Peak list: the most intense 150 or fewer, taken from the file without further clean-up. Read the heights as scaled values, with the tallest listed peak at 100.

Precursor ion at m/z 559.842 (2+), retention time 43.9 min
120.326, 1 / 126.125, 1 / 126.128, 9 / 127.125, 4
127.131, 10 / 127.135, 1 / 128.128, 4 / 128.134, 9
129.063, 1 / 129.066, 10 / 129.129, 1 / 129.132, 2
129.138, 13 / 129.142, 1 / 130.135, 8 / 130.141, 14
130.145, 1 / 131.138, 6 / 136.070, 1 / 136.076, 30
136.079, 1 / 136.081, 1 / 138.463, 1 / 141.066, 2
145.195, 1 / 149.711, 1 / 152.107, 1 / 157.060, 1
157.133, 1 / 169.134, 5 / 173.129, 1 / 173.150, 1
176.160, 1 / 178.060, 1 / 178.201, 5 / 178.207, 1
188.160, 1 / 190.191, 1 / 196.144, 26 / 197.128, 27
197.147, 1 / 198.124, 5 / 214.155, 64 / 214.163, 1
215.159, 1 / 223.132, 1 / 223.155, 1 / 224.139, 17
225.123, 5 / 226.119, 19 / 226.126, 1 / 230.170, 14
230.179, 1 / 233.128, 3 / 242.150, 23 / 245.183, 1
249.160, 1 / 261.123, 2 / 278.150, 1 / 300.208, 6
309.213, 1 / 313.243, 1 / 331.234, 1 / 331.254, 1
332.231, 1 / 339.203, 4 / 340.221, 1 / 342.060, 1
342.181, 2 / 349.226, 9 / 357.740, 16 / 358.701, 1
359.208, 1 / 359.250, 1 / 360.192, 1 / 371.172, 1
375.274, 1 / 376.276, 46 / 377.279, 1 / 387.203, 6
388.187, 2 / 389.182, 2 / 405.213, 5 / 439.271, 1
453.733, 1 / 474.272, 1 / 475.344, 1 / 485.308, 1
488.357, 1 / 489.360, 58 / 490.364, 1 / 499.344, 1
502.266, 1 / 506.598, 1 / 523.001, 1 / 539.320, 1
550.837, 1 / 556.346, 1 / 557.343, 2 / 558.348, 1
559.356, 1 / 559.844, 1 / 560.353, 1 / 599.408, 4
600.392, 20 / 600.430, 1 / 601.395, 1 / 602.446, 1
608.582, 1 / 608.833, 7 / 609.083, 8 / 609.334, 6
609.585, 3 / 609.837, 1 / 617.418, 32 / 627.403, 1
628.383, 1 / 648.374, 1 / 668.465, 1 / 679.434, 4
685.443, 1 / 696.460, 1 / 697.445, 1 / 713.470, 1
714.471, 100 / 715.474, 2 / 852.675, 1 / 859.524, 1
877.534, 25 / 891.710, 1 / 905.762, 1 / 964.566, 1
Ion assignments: 126.125 tag reporter, 126.128 tag reporter, 127.125 tag reporter, 127.131 tag reporter, 127.135 tag reporter, 128.128 tag reporter, 128.134 tag reporter, 129.129 tag reporter, 129.132 tag reporter, 129.138 tag reporter, 129.142 tag reporter, 130.135 tag reporter, 130.141 tag reporter, 130.145 tag reporter, 131.138 tag reporter, 136.076 imm Y, 198.124 int PQ-CO, 214.155 a2, 215.159 a2 iso1, 224.139 b2-H2O, 225.123 b2-NH3, 226.119 int PQ, 226.126 b2-NH3 iso1, 230.170 whole tag, 233.128 int YP-CO, 242.150 b2, 261.123 int YP, 339.203 int PQL, 349.226 y4-NH3(2+), 357.740 y4(2+), 359.250 y1-NH3, 376.276 y1, 377.279 y1 iso1, 387.203 b3-H2O, 388.187 b3-NH3, 389.182 int YPQ, 405.213 b3, 439.271 y5(2+), 474.272 a4, 489.360 y2, 490.364 y2 iso1, 502.266 b4, 550.837 precursor-H2O(2+), 559.844 precursor(2+), 599.408 y3-H2O, 600.392 y3-NH3, 601.395 y3-NH3 iso1, 617.418 y3, 696.460 y4-H2O, 697.445 y4-NH3, 714.471 y4, 715.474 y4 iso1, 877.534 y5
Best match: QIYPQLK[TMT6plex] 99%
Modified residues: a TMT 6/10/11-plex tag on K7; Matched intensity: 80%; Bonds covered: 5 of 6; Protein: 3-hydroxyisobutyryl-CoA hydrolase, mitochondrial (Hibch, Q8QZS1); Protein positions: 66-72; Taxon: Mus musculus; Observed mass: 1117.669 Da; Residues whose order the peaks leave open: Q1-I2

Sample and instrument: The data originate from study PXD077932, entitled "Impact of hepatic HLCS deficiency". Sample from Mus musculus. Protein digestion was performed with trypsin. For these measurements the instrument was Orbitrap Fusion Lumos and fragmentation was done by HCD.